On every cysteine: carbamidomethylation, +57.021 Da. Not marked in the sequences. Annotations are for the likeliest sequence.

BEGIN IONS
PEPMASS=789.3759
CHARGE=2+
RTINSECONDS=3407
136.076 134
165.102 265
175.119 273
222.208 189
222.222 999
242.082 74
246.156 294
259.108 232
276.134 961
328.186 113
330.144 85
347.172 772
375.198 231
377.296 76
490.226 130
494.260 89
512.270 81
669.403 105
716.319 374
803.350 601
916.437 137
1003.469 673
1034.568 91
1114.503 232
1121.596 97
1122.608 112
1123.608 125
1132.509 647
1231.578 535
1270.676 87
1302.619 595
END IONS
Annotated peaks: 276.134 b(2), 347.172 b(3), 1003.469 y(9), 1132.509 y(10), 803.350 y(7), 1302.619 y(12), 1231.578 y(11), 716.319 y(6), 246.156 y(2), 175.119 y(1), 259.108 b(2)-NH3, 1114.503 y(10)-H2O, 375.198 y(3), 916.437 y(8), 490.226 y(4), 330.144 b(3)-NH3
Proposed sequence: FQAVESISPEDEAR 99%
Modifications: none
Precursor mass error: +0.2 ppm
Source protein: Calmodulin-binding transcription activator 6 (KK1_031089, A0A151RXL8)
Position in protein: 696-709
Precursor neutral mass: 1576.737 Da
Stretches of unproven order: F1-Q2, P9-E10

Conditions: The sample is from Cajanus cajan. Leaf proteomes of pod borer susceptible Cajanus cajan and resistant wild relative Cajanus platycarpus are compared after Helicoverpa armigera herbivory. The design likely includes control and herbivore-fed leaves at time points such as 96 h. Sample conditions: material: leaf. Digested with trypsin. Measured on Q Exactive HF.